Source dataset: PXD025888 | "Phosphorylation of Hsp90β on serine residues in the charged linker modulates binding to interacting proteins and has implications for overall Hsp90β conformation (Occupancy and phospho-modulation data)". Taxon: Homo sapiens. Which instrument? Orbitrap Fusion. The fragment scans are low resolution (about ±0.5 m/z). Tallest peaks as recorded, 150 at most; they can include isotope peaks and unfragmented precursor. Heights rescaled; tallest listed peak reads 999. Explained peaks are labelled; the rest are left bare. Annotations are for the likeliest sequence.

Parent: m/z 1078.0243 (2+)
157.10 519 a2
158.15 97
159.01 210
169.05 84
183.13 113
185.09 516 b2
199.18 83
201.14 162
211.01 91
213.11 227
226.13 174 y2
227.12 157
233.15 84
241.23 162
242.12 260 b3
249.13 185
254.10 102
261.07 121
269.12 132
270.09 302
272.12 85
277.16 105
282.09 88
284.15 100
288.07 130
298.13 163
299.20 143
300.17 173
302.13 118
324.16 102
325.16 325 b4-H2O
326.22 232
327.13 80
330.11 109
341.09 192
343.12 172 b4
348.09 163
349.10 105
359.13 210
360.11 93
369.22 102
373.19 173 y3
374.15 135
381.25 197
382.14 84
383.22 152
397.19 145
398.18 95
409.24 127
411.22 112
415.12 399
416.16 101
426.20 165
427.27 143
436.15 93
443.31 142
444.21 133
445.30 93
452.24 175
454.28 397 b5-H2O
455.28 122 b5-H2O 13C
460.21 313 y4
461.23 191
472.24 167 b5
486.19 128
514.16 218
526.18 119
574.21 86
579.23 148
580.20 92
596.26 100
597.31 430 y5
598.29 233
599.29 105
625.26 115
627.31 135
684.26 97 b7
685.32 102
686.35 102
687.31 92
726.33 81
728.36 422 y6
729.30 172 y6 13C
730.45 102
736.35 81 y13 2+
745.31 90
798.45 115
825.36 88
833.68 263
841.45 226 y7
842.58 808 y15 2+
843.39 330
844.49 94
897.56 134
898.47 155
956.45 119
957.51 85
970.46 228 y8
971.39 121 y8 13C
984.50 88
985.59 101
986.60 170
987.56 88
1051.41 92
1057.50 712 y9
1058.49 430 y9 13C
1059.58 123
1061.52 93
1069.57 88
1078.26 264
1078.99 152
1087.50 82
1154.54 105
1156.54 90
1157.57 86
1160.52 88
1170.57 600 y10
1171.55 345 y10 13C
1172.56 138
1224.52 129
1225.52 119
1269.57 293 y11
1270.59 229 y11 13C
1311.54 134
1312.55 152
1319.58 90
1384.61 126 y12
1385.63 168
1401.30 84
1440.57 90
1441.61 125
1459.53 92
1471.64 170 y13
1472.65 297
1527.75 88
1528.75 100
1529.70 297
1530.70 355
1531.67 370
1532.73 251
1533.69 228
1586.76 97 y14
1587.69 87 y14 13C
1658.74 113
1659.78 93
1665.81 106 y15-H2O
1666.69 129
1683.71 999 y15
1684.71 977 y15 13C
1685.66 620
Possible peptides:
1. AIGTEPDSDVLSEIMHSFAK[+8.0142]	very high
Mods: a heavy SILAC label on K20
Share of listed intensity explained: 39%
Backbone bonds with an ion: 17 of 19
Protein match: Importin-5 (IPO5, O00410)
Protein positions: 756-775
Species: Homo sapiens